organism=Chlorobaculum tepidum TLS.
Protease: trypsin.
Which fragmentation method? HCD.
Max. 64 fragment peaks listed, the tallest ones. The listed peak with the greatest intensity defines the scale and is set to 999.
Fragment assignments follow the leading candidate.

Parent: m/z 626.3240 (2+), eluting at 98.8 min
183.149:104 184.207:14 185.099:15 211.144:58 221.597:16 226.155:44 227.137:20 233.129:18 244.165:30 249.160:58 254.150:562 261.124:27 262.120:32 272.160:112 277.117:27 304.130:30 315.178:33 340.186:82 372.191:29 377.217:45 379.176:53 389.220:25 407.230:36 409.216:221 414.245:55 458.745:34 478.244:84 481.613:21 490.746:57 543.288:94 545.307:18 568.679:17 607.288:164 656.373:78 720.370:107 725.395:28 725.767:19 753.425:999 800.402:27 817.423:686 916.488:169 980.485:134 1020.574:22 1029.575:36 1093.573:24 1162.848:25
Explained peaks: int PI-CO (183.149); int PI (211.144); int YP-CO (233.129); a_3 (244.165); b_3-H2O (254.150); int YP (261.124); b_3 (272.160); int VGM[Oxidation] (304.130); y_3-CH4SO (315.178); int PIE (340.186); y_7-CH4SO++ (377.217); y_3 (379.176); y_7++ (409.216); y_4-CH4SO (414.245); y_8-CH4SO++ (458.745); y_4 (478.244); y_8++ (490.746); y_5-CH4SO (543.288); y_5 (607.288); y_6-CH4SO (656.373); y_6 (720.370); y_7-CH4SO (753.425); y_7-NH3 (800.402); y_7 (817.423); y_8-CH4SO (916.488); y_8 (980.485); y_9-CH4SO (1029.575); y_9 (1093.573)
Best match: GTIYPIEVGM[Oxidation]R
Certainty: 99%
Other possibilities: none close
Modifications: oxidation on M10 | Chemical formula: C55H90N14O17S | Monoisotopic mass: 1250.6329 Da | Precursor mass error: +0.4 ppm | Explained intensity: 90% | Cleavages seen: 7 of 10 | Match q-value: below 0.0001 | Protein's organism: Chlorobaculum tepidum | Precursor neutral mass: 1250.633 Da